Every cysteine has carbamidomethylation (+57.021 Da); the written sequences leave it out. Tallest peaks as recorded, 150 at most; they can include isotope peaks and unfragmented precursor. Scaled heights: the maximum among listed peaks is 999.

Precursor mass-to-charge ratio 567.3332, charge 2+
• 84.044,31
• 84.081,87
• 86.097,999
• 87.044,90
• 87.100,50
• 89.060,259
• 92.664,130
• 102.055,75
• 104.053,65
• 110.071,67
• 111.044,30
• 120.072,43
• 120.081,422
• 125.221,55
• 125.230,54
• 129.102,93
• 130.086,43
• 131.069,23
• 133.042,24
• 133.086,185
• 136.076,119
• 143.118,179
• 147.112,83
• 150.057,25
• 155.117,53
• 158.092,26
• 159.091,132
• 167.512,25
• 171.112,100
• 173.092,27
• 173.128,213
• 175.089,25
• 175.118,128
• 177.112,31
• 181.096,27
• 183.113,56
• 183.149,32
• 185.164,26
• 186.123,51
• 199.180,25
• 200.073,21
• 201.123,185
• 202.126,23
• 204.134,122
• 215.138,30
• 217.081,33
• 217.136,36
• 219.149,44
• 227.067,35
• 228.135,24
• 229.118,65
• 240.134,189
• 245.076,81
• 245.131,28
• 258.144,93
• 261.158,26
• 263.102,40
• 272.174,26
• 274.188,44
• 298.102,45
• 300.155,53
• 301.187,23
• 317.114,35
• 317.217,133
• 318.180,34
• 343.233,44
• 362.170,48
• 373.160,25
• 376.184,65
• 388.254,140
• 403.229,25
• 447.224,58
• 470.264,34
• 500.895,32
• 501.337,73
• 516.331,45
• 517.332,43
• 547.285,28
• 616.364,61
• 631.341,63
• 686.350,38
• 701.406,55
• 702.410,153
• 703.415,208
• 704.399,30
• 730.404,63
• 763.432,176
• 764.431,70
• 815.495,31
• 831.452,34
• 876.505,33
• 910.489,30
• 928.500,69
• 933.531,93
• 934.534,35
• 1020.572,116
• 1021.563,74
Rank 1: SLGIFIDLQK
Certainty: 98%
Mods: none | Calculated mass: 1132.6492 Da | Mass error: +2.3 ppm | Order taken from the database: S1-L2, I6-D7, L8-Q9
Fragment annotation: [(86.097, "imm. L/I"), (120.081, "imm. F"), (173.128, "a(2)"), (240.134, "b(3)-18"), (201.123, "b(2)"), (763.432, "y(6)"), (388.254, "y(3)"), (258.144, "b(3)"), (129.102, "y(1)-18"), (933.531, "y(8)"), (84.081, "imm. K-17"), (147.112, "y(1)"), (764.431, "y(6) isotope"), (376.184, "FID internal"), (616.364, "y(5)"), (183.113, "b(2)-18"), (87.100, "imm. L/I isotope"), (130.086, "y(1)-17"), (934.534, "y(8) isotope"), (318.180, "GIF internal"), (84.044, "imm. Q-17"), (202.126, "b(2) isotope")]

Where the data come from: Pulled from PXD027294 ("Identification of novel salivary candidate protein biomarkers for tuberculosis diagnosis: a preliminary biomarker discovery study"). The sample derives from Homo sapiens. Sample details: material: saliva. Digestion was done with trypsin. Which instrument and fragmentation? Q Exactive and HCD.